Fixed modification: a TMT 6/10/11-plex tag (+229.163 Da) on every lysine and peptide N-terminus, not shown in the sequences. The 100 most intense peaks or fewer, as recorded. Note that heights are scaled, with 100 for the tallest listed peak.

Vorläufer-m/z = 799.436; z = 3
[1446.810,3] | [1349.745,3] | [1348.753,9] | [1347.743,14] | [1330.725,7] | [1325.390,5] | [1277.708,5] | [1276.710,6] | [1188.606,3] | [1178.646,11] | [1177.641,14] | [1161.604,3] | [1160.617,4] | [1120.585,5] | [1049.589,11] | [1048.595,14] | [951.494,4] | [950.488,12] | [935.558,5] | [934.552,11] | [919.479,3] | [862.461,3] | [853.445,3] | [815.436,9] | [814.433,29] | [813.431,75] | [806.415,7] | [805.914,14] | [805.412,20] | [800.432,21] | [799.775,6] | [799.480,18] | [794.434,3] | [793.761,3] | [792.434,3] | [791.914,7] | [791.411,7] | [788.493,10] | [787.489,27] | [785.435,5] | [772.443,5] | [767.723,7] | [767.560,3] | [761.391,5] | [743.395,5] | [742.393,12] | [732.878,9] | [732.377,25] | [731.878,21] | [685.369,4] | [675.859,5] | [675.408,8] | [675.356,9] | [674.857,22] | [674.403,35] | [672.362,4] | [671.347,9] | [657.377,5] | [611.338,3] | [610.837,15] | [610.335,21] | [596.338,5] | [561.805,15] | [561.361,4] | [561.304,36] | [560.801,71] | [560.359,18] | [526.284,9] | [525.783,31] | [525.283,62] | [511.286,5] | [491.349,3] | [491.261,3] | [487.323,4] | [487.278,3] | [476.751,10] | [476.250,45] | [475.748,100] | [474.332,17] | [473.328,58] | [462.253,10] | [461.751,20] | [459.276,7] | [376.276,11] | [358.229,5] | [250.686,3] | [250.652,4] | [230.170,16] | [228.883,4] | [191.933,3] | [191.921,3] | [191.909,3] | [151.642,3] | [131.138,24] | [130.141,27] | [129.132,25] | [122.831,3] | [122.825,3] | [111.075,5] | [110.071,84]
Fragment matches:
- imm(H), 110.071
- imm(H) isotope, 111.075
- reporter ion, 129.132
- reporter ion, 130.141
- reporter ion, 131.138
- tag ion, 230.170
- b1, 358.229
- y1, 376.276
- b2, 459.276
- y2, 473.328
- y2 isotope, 474.332
- b7^2, 475.748
- b7^2 isotope, 476.250
- b7^2 2nd isotope, 476.751
- b8^2, 525.283
- b8^2 isotope, 525.783
- b8^2 2nd isotope, 526.284
- y3, 560.359
- b9^2, 560.801
- b9^2 isotope, 561.304
- y3 isotope, 561.361
- b9^2 2nd isotope, 561.805
- b10^2, 610.335
- b10^2 isotope, 610.837
- b10^2 2nd isotope, 611.338
- y4-NH3, 657.377
- y4, 674.403
- b11^2, 674.857
- b11^2 isotope, 675.356
- y4 isotope, 675.408
- b11^2 2nd isotope, 675.859
- b12^2, 731.878
- b12^2 isotope, 732.377
- b12^2 2nd isotope, 732.878
- b5, 742.393
- b5 isotope, 743.395
- a6, 785.435
- y5, 787.489
- y5 isotope, 788.493
- y12^2, 792.434
- p-NH3^3, 793.761
- b13^2, 805.412
- b13^2 isotope, 805.914
- b13^2 2nd isotope, 806.415
- b6, 813.431
- b6 isotope, 814.433
- b6 2nd isotope, 815.436
- b14-NH3^2, 853.445
- y6, 934.552
- y6 isotope, 935.558
- b7, 950.488
- b7 isotope, 951.494
- y7, 1048.595
- b9, 1120.585
- y8-NH3, 1160.617
- y8, 1177.641
- y8 isotope, 1178.646
- y9, 1276.710
- y9 isotope, 1277.708
- y10-NH3, 1330.725
- y10, 1347.743
- y10 isotope, 1348.753
- y10 2nd isotope, 1349.745
- y11, 1446.810
Likeliest peptide: QTPDAAHVAVENFLNSPK
Probability: 0.99
Alternatives: none in contention
PTMs: only the fixed ones; Elemental formula: C101[13C]8H172N26[15N]2O32; Matched intensity: 85%; Precursor neutral mass: 2395.286 Da

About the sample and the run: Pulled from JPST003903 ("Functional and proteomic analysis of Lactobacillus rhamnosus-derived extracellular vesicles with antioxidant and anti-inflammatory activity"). The sample was sourced from Lacticaseibacillus rhamnosus. Sample conditions: strain: BS-Pro-8 (KCTC 15876BP); material: bacterial vesicles (extracellular vesicles and cell-derived vesicles, pooled); method: TMT 6-plex, nano-LC C18, Orbitrap Exploris 480; tmt channels: extracellular vesicles and cell-derived vesicles. Proteolytic enzyme: trypsin. Peptide fragmentation: HCD.